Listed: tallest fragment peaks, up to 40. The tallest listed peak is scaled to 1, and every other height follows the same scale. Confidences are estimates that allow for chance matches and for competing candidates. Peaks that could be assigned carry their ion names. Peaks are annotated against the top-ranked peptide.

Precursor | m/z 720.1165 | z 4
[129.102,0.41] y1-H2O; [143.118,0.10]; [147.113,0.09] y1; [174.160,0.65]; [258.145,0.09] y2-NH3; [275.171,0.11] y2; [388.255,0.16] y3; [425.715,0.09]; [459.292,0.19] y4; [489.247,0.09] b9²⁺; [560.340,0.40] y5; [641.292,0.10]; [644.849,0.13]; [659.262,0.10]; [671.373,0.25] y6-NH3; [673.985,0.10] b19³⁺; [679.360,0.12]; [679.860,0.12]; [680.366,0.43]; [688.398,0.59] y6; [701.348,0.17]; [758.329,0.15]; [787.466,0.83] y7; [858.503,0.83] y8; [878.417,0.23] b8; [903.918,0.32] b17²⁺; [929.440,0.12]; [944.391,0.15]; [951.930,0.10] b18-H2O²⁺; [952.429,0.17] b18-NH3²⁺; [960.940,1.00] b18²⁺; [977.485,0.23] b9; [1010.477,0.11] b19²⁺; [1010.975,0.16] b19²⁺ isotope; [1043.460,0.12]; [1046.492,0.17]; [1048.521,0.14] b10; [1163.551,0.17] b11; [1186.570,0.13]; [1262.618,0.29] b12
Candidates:
  AAAFM[+15.9949]RDVVADVKEDGDNVAVQTALQK - 0.99
Modifications: oxidation on M5
Molecular formula: C122H201N35O43S
Theoretical neutral mass: 2876.4338 Da
Intensity explained: 71%
Bond coverage: 15 of 26
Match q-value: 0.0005
Source protein: Large ribosomal subunit protein bL17 (rplQ, Q88XV9)
Protein positions: 62-88
Neutral mass: 2876.437 Da

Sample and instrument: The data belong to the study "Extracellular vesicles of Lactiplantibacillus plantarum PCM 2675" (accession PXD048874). The sample: organism: Lactiplantibacillus plantarum; strain: PCM 2675; material: extracellular vesicles; medium: MRS agar. For digestion, trypsin was used. Note that the instrument was Q Exactive HF.